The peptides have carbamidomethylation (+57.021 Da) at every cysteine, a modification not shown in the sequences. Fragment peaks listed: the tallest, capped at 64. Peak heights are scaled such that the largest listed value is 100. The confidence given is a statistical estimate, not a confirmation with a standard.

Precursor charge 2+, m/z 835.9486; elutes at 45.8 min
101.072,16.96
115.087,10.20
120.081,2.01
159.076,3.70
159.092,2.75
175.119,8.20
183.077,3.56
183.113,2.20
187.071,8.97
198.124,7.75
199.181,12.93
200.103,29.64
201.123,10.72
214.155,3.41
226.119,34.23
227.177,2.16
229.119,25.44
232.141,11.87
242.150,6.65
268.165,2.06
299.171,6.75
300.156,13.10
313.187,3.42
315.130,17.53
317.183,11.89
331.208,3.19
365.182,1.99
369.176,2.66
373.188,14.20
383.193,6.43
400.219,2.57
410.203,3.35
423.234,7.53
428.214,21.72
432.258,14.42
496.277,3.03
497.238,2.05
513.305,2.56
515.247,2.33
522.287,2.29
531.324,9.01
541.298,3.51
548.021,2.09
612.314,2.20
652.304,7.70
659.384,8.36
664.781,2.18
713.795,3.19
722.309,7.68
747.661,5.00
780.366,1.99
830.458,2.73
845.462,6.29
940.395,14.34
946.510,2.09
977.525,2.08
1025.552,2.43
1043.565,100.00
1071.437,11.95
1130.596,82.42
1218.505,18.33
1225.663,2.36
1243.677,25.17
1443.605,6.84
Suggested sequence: LDAQLSPTWQVTVGR
Assignment confidence: 99%
PTMs: none | Formula: C74H119N21O23 | Precursor mass error: +2.3 ppm | Measured neutral mass: 1669.883 Da | Residues whose order the peaks leave open: L1-D2
Annotation:
1043.565 → y9+
1130.596 → y10+
200.103 → int(AQ)
229.119 → b2+
1243.677 → y11+
428.214 → b4+
315.130 → int(DAQ)
101.072 → immonium Q
432.258 → y4+
300.156 → b3+
232.141 → y2+
201.123 → a2+
531.324 → y5+
187.071 → int(DA)
659.384 → y6+
175.119 → y1+
423.234 → y7++
242.150 → int(QL)
845.462 → y7+
159.076 → int(DA-CO)
541.298 → b5+
313.187 → int(AQL)
214.155 → int(QL-CO)
410.203 → b4-H2O+
331.208 → y3+
159.092 → immonium W
400.219 → a4+
513.305 → a5+
1025.552 → y9-H2O+
1225.663 → y11-H2O+
522.287 → y9++
612.314 → int(PTWQV)
946.510 → y8+
Probable co-eluting peptide: IIPQFMCQGGDFTR (2+), giving b2+ 227.177, y6+ 652.304, y7+ 780.366, y8+ 940.395, y9+ 1071.437, y10+ 1218.505, y12+ 1443.605

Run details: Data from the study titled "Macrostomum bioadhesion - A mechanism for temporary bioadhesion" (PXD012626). The biological material was derived from Macrostomum lignano. Recorded for this sample: strain: DV1; material: tail tissue; extract: deglycosylated. enzyme=trypsin. Fragment spectra were generated by HCD and measured on Q Exactive.